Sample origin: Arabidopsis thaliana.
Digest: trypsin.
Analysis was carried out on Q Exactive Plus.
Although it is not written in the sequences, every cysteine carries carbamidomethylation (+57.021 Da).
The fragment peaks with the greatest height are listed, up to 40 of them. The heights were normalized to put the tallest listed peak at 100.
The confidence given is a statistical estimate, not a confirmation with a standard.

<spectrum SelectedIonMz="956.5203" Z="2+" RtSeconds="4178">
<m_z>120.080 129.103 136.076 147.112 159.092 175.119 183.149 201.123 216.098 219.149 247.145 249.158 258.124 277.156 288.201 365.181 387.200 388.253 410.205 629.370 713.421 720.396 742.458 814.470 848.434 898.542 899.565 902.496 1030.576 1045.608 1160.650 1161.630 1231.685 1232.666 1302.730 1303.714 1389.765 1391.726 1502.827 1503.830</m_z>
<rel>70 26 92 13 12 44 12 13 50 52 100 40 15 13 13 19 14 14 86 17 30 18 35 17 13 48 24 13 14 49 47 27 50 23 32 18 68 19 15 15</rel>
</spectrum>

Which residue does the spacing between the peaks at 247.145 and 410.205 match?
The difference is 163.060, which corresponds to tyrosine (Y), residue mass 163.063.

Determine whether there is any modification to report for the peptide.
Modifications to report: none.

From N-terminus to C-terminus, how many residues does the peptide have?
It contains 17 residues.

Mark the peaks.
{"175.119": "y1 +R", "288.201": "y2 +I", "629.370": "y5 +NNL", "742.458": "y6 +I", "898.542": "y8 +GV", "1045.608": "y9 +F", "1160.650": "y10 +D", "1231.685": "y11 +A", "1302.730": "y12 +A", "1389.765": "y13 +S", "1502.827": "y14 +I", "247.145": "b2 +FV", "410.205": "b3 +Y", "219.149": "a2", "201.123": "internal IS", "249.158": "internal YI-CO", "277.156": "internal YI", "120.080": "imm. F", "136.076": "imm. Y", "1503.830": "y14 isotope"}

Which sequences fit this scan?
FVYISAADFGVINNLIR (prob. 99%)

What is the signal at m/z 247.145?
The signal at m/z 247.145 corresponds to b2, namely the first 2 residues (FV), charge 1+.

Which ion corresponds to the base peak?
Ion b2 is the peak at m/z 247.145: the first 2 residues (FV), charge 1+.

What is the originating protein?
NAD(P)-binding Rossmann-fold superfamily protein (At5g15910, Q949S7), residues 146 to 162 (other genes whose proteins hold it: 3).

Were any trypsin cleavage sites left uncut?
No, none.